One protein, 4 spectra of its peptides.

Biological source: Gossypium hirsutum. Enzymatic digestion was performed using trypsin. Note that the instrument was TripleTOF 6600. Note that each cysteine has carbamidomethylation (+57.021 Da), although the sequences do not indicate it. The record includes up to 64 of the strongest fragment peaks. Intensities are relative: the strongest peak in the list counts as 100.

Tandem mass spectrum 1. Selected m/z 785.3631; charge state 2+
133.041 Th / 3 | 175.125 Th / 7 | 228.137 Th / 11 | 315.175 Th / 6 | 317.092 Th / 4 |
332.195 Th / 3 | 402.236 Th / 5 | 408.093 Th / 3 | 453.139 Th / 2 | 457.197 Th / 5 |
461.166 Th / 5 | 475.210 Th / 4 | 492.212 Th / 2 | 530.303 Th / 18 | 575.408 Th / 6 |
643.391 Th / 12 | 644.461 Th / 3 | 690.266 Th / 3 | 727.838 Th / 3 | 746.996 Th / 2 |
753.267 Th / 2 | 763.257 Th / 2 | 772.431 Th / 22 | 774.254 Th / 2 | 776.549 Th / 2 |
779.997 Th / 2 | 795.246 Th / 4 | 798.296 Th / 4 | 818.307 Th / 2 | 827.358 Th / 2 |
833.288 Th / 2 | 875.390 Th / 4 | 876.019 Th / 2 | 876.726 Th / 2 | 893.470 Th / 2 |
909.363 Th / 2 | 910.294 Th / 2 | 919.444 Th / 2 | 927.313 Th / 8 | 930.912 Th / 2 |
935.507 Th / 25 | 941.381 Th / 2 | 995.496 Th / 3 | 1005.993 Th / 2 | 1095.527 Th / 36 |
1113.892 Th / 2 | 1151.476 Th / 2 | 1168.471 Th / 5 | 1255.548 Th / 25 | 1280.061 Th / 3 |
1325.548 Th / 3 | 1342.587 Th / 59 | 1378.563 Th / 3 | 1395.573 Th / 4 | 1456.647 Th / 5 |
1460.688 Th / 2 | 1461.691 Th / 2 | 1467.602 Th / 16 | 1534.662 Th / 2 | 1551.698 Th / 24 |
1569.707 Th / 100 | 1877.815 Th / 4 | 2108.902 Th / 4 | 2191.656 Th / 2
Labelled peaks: 530.303 -> y4, 643.391 -> y5, 772.431 -> y6, 935.507 -> y7, 1095.527 -> y8, 1255.548 -> y9, 1342.587 -> y10, 1456.647 -> y11, 228.137 -> b2, 798.296 -> b6, 1168.471 -> b9, 1325.548 -> y10-NH3, 910.294 -> b7-NH3, 1378.563 -> b11-NH3, 1569.707 -> precursor
Peptide matches:
  LNSCCYELQNLR	99%

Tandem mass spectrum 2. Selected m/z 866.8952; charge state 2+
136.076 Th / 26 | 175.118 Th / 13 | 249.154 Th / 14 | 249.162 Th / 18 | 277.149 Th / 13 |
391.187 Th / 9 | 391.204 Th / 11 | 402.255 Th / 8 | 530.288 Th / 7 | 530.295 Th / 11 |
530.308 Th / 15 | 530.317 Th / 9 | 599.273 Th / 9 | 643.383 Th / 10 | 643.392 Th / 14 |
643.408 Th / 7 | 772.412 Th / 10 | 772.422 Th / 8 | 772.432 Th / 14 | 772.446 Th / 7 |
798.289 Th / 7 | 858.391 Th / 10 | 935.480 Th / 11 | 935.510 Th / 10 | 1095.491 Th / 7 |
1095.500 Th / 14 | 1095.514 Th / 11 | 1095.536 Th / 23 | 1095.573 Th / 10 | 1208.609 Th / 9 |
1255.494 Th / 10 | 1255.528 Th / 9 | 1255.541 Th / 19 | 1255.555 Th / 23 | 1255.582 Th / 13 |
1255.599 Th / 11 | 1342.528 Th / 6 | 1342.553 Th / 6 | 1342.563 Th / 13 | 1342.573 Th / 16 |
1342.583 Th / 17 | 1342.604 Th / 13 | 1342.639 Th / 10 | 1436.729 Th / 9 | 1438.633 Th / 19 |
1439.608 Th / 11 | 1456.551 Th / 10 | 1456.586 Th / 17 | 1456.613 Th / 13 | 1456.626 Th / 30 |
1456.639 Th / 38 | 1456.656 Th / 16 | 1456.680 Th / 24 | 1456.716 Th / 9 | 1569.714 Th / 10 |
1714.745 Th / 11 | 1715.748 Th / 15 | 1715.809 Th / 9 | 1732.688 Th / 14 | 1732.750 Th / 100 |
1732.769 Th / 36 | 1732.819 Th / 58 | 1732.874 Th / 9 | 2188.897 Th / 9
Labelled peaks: 175.118 -> y1, 530.308 -> y4, 643.392 -> y5, 772.432 -> y6, 935.480 -> y7, 1095.536 -> y8, 1255.555 -> y9, 1342.583 -> y10, 1456.626 -> y11, 1569.714 -> y12, 391.204 -> b3, 798.289 -> b6, 1438.633 -> y11-H2O, 1439.608 -> y11-NH3, 249.162 -> a2, 858.391 -> precursor-NH3++, 1732.769 -> precursor, 136.076 -> imm(Y)
Peptide matches:
  YLNSCCYELQNLR	99%

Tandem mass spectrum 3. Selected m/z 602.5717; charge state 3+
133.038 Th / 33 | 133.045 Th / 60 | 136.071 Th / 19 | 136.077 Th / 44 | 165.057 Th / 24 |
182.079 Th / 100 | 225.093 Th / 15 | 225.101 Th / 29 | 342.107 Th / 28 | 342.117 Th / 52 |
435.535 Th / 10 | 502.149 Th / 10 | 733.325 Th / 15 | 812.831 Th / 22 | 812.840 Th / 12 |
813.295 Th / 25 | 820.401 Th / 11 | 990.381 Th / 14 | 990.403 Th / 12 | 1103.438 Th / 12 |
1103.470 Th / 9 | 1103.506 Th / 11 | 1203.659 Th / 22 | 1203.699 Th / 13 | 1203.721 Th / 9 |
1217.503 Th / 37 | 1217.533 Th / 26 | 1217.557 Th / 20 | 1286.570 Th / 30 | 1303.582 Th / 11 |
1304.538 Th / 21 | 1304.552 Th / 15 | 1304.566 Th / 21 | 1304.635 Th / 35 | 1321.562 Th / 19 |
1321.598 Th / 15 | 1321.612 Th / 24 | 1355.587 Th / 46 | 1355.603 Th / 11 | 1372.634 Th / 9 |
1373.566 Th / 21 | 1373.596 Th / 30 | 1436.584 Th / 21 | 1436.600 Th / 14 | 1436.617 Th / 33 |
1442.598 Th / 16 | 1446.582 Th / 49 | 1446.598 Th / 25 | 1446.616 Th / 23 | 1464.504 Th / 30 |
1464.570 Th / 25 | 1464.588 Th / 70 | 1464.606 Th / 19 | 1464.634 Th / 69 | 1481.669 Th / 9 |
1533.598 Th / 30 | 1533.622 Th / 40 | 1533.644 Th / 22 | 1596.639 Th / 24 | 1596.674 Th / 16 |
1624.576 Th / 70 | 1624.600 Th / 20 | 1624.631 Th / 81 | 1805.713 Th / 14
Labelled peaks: 182.079 -> y1, 342.107 -> y2, 502.149 -> y3, 225.101 -> b2, 990.403 -> b9, 1103.506 -> b10, 1217.533 -> b11, 1304.566 -> b12, 1464.588 -> b13, 1624.631 -> b14, 812.831 -> b14++, 1286.570 -> b12-H2O, 1446.582 -> b13-H2O, 1436.600 -> a13, 1596.639 -> a14, 1805.713 -> precursor, 136.077 -> imm(Y)
Peptide matches:
  SHSGYGTHYLNSCCY	99%

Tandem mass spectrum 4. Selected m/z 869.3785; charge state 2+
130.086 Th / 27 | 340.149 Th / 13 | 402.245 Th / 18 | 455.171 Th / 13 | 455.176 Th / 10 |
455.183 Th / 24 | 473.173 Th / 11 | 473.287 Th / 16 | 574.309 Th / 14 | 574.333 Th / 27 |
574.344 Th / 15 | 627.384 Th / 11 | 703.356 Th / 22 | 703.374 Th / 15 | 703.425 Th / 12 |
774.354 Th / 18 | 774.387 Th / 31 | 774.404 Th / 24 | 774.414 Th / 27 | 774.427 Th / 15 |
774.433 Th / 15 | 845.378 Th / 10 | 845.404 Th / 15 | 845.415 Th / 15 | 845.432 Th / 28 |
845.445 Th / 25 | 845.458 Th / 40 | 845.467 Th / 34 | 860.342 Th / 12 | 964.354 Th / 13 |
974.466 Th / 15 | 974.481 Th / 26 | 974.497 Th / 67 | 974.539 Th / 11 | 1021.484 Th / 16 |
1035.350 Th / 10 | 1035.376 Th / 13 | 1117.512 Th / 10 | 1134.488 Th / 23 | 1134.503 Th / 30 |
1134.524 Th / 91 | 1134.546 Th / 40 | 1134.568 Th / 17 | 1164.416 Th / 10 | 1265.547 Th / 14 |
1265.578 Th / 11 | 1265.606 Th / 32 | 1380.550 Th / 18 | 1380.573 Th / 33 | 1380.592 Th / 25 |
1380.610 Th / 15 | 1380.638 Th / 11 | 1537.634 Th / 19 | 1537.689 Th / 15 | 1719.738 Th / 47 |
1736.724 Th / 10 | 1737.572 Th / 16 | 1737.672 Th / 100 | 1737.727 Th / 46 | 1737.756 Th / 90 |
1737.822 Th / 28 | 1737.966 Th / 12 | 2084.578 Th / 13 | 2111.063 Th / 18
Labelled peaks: 402.245 -> y3, 473.287 -> y4, 574.333 -> y5, 703.374 -> y6, 774.414 -> y7, 845.445 -> y8, 974.497 -> y9, 1134.524 -> y10, 1265.547 -> y11, 1380.592 -> y12, 964.354 -> b8, 1035.376 -> b9, 1164.416 -> b10, 1117.512 -> y10-NH3, 340.149 -> b3-H2O, 455.176 -> b4-H2O, 130.086 -> a1, 1737.756 -> precursor
Peptide matches:
  [+28.0313]-EAEDMCEAAETALNR	90%

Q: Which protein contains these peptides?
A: 2S albumin seed storage protein (LOC107959765, A0A1U8PKJ6).

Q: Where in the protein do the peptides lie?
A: SHSGYGTHYLNSCCY (65-79), YLNSCCYELQNLR (73-85), LNSCCYELQNLR (74-85), EAEDMCEAAETALNR (112-126).

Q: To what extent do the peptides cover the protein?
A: 36 of the 138 residues, or 26%.